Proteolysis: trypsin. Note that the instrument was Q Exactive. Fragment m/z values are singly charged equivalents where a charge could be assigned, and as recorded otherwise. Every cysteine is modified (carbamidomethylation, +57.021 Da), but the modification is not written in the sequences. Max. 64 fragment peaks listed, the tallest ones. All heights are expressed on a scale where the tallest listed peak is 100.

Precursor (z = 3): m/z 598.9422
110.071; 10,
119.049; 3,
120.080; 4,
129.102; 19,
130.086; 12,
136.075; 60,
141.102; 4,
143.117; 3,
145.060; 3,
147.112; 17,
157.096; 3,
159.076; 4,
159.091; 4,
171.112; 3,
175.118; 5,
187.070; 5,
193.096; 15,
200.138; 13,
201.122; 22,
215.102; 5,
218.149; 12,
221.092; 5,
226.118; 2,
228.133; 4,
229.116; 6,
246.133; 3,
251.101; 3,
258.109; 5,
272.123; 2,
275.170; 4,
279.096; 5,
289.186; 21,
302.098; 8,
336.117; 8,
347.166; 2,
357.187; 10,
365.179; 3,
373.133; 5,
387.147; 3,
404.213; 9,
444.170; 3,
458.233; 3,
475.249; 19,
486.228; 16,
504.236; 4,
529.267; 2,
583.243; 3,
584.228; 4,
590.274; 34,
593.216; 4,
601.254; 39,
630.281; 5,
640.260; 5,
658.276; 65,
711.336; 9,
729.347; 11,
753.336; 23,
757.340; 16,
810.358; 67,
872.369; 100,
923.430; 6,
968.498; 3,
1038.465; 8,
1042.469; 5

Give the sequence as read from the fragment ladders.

Taking the precursor at m/z 598.9422 with its charge of 3+, we get a neutral mass of 1793.805 Da.

For the y series, read from the C-terminus and start from water plus a proton (19.018):
y1 147.112: +128.094 = K
y2 218.149: +71.037 = A
y3 289.186: +71.037 = A
y4 404.213: +115.027 = D
y5 475.249: +71.036 = A
y6 590.274: +115.025 = D
y7 753.336: +163.062 = Y
y8 810.358: +57.022 = G
y10 1038.465: +228.107 = perhaps D + L/I, or E + V, or M + P (order unknown)
Mass difference, last y ion to MH+: 756.35 = a gap of unknown composition

For the b series, read from the N-terminus and start from a proton (1.007):
b? 357.187: +356.180 = a gap of unknown composition
b? 486.228: +129.041 = E
b? 601.254: +115.026 = tentatively D
b? 658.276: +57.022 = G
b? 757.340: +99.064 = V
b? 872.369: +115.029 = D
b? 1042.469: +170.100 = perhaps A + V, or G + L/I (order unknown)

Between the cleavages of b 872.369 and y 810.358, by the precursor mass: 113.09 = L/I

These singly charged ions give only part of the sequence: <356.180>E<115.026>GVDLGYDADAAK. I and L are not distinguished.

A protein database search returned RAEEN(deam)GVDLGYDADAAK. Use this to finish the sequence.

Gap 356.180 -> RAE (356.181)
Gap 115.026 -> N(deam) (115.027)
The peptide's calculated mass is 1793.807 Da.

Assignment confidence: firm, 99%
Marked peaks:
ion	m/z
y1-H2O	129.102
y1-NH3	130.086
immonium Y	136.075
internal LG-CO	143.117
y1	147.112
internal GV	157.096
internal DA-CO	159.076
internal LG	171.112
internal DA	187.070
internal GY-CO	193.096
y2-H2O	200.138
y2-NH3	201.122
internal VD	215.102
y2	218.149
internal GY	221.092
internal DL	229.116
internal YD-CO	251.101
internal ADA	258.109
internal N(deam)GV	272.123
internal YD	279.096
y3	289.186
internal EN(deam)G	302.098
internal GYD	336.117
b3	357.187
internal DADA	373.133
internal N(deam)GVD	387.147
y4	404.213
a4	458.233
y5	475.249
b4	486.228
b5-H2O	583.243
b5-NH3	584.228
y6	590.274
b5	601.254
a6	630.281
b6-H2O	640.260
b6	658.276
a7	729.347
y7	753.336
b7	757.340
y8	810.358
b8	872.369
y10	1038.465
b10	1042.469